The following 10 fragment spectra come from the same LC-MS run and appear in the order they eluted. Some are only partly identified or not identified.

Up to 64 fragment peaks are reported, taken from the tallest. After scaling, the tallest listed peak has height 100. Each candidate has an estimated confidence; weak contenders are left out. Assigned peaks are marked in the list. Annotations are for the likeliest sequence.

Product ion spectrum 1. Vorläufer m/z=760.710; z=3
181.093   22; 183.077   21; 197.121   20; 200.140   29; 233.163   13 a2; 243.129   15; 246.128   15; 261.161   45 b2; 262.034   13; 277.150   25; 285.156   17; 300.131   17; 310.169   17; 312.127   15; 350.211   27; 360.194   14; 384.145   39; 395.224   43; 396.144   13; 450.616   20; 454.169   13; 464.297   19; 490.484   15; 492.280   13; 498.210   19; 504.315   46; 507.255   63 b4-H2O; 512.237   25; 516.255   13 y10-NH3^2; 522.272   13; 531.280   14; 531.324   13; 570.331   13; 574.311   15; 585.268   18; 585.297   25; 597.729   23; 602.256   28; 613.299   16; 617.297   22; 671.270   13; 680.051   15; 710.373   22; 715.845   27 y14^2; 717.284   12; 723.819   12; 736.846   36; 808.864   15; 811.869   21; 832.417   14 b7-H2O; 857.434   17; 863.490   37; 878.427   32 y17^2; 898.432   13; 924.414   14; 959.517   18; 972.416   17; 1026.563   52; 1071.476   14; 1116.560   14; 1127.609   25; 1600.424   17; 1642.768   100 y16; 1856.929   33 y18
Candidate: FLYTIPN[+0.9840]GNNPTGNSLTGDRK, 55%

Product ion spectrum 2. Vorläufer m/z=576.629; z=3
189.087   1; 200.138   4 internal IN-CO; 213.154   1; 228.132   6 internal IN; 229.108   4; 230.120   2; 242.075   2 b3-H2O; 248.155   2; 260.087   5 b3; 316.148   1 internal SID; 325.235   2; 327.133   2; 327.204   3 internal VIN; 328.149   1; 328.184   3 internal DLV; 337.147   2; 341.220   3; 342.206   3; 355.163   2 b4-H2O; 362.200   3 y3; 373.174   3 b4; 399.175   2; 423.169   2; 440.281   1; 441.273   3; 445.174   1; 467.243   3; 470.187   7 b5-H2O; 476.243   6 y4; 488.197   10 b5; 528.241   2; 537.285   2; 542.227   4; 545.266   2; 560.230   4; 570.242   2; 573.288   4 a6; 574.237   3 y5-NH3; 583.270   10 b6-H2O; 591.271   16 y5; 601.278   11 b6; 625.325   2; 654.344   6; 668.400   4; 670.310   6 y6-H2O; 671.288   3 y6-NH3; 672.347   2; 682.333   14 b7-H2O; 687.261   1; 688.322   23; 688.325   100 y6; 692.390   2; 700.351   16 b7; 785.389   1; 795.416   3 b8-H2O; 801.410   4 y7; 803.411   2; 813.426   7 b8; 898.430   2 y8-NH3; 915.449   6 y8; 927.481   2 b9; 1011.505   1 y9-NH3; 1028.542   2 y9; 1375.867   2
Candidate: DGSIDLVINLPN[+0.9840]NNTK, 90%; DGSIDLVINLPNN[+0.9840]NTK, 5%
The fragments leave the site open.
Share of listed intensity explained: 73%
Residues the ladder does not order: D1-S3, N14-K16

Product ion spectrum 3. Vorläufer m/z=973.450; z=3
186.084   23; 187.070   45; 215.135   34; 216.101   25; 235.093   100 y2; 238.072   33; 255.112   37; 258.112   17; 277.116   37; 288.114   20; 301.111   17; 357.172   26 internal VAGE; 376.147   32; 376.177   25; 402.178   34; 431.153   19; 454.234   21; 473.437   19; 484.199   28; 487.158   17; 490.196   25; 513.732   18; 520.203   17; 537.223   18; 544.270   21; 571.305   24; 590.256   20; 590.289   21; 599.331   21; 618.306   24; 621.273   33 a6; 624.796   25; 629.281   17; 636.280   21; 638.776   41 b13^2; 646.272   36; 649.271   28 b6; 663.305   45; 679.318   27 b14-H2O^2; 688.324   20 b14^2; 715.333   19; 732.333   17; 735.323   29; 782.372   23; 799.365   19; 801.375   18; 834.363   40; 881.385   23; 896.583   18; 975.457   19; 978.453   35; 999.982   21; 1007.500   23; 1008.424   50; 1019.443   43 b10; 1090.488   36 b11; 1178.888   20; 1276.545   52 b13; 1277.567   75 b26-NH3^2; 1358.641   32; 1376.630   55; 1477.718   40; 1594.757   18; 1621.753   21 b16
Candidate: GYSFGHPSSVAGEVVFNTGLGGYSEALTD, 90%
Share of listed intensity explained: 27%
Residues the ladder does not order: G1-H6, P7-V10, G12-E13, V15-F16, N17-L27, T28-D29

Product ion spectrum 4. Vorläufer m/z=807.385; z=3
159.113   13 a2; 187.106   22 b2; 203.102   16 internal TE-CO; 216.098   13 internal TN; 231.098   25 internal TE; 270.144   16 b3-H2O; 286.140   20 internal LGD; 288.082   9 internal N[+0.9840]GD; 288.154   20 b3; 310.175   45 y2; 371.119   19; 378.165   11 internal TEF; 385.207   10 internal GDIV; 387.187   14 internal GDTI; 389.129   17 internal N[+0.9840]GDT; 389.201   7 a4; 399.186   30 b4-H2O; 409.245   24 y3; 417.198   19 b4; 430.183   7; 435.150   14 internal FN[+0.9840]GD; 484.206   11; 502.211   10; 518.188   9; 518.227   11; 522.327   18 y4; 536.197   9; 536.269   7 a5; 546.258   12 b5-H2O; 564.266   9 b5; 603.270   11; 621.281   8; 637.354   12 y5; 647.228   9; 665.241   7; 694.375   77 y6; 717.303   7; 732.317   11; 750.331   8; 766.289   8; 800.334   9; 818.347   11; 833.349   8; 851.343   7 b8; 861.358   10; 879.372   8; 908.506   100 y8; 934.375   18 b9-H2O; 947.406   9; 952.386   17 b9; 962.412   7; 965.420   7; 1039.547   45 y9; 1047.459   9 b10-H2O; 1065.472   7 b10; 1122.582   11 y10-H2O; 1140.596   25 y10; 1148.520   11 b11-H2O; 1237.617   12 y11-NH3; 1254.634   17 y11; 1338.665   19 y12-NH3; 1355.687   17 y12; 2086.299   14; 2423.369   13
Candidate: SVTEFN[+0.9840]GDTITNTMTLGDIVYK, 95%
Share of listed intensity explained: 77%
Residues the ladder does not order: S1-V2, N6-D8, T15-L16, Y21-K22

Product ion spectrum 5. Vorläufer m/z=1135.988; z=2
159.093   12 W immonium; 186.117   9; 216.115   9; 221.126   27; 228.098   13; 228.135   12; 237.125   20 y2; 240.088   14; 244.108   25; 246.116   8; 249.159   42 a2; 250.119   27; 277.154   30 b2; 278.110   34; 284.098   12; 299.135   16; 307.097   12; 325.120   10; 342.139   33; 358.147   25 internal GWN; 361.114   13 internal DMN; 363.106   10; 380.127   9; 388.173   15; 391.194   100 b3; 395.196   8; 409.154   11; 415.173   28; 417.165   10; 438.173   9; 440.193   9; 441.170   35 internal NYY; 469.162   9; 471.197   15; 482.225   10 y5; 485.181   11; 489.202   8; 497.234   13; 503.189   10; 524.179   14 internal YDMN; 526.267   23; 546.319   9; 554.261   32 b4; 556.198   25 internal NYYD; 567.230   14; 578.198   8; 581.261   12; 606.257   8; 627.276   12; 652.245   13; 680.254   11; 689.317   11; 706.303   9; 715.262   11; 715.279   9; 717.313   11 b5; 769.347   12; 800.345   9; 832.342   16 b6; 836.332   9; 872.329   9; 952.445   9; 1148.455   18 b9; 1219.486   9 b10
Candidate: YINYYDMNAANVGWNGSTFA, 90%
Share of listed intensity explained: 39%
Residues the ladder does not order: Y1-I2, M7-A9, N11-N15, G16-T18, F19-A20

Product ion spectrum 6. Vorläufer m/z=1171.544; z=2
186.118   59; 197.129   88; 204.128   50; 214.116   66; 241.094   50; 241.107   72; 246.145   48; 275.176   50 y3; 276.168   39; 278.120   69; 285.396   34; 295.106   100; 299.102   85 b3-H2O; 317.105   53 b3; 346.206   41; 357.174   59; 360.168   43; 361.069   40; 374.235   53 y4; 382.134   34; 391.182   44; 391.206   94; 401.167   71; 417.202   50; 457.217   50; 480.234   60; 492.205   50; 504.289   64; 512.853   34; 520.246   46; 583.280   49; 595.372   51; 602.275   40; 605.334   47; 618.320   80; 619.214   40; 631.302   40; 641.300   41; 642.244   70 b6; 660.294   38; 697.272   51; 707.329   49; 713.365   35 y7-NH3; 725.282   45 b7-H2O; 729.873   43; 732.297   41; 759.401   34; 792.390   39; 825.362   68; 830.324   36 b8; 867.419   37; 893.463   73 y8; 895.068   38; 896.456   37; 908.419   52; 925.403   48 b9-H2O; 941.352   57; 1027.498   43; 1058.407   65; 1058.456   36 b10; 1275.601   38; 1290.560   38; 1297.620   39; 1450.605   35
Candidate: [+43.0058]-DGTTHSTSLDLFMYLNEVAGK, 35%

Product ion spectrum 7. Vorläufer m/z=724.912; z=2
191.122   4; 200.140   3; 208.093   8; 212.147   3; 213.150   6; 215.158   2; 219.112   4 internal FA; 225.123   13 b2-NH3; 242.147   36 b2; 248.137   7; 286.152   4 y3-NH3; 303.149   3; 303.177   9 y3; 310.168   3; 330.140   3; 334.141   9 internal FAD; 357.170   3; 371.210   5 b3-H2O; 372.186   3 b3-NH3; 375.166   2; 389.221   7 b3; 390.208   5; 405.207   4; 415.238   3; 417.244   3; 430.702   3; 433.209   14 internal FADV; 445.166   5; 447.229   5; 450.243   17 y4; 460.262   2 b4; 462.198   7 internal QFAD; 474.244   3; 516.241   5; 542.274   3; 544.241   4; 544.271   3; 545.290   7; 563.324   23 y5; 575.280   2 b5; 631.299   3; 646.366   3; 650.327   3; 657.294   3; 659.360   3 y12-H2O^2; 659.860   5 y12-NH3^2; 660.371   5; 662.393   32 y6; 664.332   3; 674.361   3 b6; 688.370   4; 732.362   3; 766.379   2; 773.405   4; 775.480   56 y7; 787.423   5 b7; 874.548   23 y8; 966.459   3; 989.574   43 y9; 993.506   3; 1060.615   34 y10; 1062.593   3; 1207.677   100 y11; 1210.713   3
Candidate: LQFADVIVLFGAR, 99%
Share of listed intensity explained: 76%
Residues the ladder does not order: L1-Q2, G11-R13

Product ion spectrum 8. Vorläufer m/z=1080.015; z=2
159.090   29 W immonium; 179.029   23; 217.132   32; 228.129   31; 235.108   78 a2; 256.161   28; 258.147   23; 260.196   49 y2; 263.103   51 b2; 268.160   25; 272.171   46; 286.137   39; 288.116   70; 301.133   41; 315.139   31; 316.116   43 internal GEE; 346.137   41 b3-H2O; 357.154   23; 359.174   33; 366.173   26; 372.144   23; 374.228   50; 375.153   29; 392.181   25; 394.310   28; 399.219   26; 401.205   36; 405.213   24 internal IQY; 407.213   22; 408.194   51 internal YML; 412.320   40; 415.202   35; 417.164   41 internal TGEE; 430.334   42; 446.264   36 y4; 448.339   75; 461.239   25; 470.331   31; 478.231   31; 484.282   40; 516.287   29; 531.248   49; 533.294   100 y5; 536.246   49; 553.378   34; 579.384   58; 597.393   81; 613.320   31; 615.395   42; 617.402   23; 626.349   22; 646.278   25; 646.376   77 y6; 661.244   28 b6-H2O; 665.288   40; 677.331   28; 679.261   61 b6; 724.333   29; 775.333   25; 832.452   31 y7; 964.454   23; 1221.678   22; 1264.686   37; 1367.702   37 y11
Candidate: N[+0.9840]FTGEEIQYMLWLSADLK, 90%
Share of listed intensity explained: 32%
Residues the ladder does not order: N1-F2, T3-E6, Q8-L11, A15-D16, L17-K18

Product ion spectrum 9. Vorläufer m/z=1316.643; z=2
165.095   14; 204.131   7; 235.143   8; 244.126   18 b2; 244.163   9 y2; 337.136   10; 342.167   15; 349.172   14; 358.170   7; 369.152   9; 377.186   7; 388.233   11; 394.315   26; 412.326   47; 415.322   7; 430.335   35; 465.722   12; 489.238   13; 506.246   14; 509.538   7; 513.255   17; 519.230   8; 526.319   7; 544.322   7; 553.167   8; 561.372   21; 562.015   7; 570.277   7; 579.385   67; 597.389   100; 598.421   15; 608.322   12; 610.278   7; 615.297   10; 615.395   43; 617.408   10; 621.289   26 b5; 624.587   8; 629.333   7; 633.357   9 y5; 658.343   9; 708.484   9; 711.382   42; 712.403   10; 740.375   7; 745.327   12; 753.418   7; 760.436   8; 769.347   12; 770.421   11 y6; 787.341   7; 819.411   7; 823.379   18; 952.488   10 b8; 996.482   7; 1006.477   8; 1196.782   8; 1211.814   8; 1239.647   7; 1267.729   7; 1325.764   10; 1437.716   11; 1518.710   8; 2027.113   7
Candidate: [+43.0058]-VTYVDFLAYDILDQYHIFEPK, 30%

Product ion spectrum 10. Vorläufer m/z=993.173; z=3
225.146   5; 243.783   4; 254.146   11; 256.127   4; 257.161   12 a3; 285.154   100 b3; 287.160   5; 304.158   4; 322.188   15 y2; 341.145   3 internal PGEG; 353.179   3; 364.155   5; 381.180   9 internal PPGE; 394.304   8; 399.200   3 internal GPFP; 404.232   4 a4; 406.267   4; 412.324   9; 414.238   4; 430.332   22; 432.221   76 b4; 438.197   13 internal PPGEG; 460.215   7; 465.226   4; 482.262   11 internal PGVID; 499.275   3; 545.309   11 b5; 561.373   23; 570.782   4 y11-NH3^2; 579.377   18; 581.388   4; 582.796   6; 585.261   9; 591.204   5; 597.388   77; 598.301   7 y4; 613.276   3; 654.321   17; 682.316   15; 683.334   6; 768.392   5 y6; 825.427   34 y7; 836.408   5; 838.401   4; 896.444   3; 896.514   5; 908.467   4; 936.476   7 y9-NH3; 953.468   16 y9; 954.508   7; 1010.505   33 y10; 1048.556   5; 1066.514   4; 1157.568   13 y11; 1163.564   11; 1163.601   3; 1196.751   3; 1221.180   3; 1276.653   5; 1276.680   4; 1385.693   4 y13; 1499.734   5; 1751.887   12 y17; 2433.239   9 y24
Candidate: [+43.0058]-GALFLPPGEGPFPGVIDLFGGAGGLFEFR, 40%

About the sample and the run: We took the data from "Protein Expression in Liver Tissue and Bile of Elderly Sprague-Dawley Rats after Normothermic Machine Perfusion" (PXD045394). This sample is of Rattus norvegicus origin. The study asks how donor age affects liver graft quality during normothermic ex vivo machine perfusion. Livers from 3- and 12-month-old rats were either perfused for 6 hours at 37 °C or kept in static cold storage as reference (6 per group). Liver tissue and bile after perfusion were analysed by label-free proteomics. The sample: strain: Sprague-Dawley; material: liver tissue. For digestion, trypsin was used. The spectra were recorded on impact II.